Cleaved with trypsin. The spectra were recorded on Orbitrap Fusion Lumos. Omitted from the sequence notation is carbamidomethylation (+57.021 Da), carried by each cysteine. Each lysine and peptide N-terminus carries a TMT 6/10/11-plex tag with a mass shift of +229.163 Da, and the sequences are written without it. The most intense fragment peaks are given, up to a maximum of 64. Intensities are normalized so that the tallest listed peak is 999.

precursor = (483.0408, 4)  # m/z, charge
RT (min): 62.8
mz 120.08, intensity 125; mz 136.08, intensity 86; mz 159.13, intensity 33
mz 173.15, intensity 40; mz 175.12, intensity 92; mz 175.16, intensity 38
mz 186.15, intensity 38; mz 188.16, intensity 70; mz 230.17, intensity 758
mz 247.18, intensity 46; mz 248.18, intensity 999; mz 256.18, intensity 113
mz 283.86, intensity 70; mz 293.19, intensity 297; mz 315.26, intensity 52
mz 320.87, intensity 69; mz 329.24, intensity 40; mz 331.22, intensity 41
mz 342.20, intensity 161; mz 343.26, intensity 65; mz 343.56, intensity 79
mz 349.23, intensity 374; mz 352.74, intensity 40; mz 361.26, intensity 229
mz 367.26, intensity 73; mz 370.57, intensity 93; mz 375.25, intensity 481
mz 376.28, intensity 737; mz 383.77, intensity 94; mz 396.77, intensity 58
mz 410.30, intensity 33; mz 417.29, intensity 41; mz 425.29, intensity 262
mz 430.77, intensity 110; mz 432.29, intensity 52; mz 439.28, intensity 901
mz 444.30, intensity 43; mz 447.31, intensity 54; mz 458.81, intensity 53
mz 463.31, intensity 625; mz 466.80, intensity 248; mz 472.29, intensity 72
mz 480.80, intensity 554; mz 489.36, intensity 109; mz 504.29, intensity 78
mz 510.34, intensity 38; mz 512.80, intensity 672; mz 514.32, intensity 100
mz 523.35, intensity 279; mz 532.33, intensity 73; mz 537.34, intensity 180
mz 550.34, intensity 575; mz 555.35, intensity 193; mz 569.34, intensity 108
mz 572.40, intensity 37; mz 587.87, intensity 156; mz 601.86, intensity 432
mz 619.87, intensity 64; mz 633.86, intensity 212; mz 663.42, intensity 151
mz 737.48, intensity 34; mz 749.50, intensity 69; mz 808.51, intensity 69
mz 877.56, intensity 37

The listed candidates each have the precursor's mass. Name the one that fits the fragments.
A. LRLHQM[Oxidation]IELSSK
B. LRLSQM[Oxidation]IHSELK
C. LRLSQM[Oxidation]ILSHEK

A. Matched fragment ions of the b and y series: 14 for A, 3 for B and 2 for C.

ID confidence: 0.99
Explained peaks: 230.17 tag ion, 293.19 b(5)^3, 315.26 a(1), 342.20 b(6)^3, 343.26 b(1), 375.25 b(4)^2, 376.28 y(1), 430.77 b(5)-17^2, 439.28 b(5)^2, 463.31 y(2), 504.29 b(6)-17^2, 512.80 b(6)^2, 532.33 y(3)-18, 550.34 y(3), 569.34 b(7)^2, 633.86 b(8)^2, 663.42 y(4), 749.50 b(4), 877.56 b(5)